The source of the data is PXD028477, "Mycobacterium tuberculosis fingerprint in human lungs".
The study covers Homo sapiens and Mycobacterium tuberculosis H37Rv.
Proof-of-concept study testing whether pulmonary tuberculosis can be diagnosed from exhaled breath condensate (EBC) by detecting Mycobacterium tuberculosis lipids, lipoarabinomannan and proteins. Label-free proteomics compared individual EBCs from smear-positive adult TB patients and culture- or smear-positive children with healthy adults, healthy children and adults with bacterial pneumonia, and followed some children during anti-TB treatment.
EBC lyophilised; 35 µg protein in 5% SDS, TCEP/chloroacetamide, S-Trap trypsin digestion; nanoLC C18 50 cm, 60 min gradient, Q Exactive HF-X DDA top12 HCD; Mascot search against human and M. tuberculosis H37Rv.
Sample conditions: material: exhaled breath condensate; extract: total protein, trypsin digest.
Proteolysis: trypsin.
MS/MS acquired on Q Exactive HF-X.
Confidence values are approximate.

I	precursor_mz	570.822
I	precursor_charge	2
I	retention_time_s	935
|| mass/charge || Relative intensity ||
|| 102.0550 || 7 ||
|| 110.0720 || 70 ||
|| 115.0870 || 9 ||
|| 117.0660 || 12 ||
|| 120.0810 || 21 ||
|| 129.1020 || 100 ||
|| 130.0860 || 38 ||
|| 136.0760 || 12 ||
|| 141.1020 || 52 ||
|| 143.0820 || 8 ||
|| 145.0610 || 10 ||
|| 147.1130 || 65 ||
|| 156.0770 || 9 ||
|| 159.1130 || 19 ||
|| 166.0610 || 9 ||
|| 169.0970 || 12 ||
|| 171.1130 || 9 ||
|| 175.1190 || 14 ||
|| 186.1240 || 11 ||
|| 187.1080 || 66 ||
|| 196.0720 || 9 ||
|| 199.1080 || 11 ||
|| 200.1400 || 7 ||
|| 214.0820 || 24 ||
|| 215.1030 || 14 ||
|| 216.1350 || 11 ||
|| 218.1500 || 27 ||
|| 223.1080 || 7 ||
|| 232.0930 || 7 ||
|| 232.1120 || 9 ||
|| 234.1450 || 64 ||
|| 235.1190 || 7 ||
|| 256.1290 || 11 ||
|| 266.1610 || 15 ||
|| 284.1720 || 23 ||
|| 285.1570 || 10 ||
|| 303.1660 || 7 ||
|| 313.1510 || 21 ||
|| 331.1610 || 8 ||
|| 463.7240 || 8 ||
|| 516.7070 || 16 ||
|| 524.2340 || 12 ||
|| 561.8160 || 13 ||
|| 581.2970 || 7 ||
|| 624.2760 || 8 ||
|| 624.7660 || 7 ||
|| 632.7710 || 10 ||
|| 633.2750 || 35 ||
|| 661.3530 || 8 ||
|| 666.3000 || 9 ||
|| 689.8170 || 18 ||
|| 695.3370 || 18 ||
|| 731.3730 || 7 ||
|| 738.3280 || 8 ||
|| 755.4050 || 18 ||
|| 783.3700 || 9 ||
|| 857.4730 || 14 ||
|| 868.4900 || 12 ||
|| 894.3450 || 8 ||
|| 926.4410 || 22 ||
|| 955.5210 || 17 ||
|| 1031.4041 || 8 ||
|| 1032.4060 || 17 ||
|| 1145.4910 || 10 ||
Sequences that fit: {"K(+57.02)SISAALEHK": 0.85, "(+57.02)-KSISAALEHK": 0.05}
The doubt is over which residue is modified.
Mods: carbamidomethylation on K1
Elemental formula: C49H85N15O16
Backbone bonds with an ion: 5 of 9
Protein's organism: Homo sapiens
Neutral mass: 1139.629 Da
Order not shown by the fragments: S4-E8
Peak annotations (best match): 102.0550 (imm E), 110.0720 (imm H), 129.1020 (y1-H2O), 130.0860 (y1-NH3), 147.1130 (y1), 256.1290 (b2-NH3), 266.1610 (y2-H2O), 284.1720 (y2), 561.8160 (precursor-H2O^2), 755.4050 (y7), 857.4730 (b8), 868.4900 (y8), 955.5210 (y9)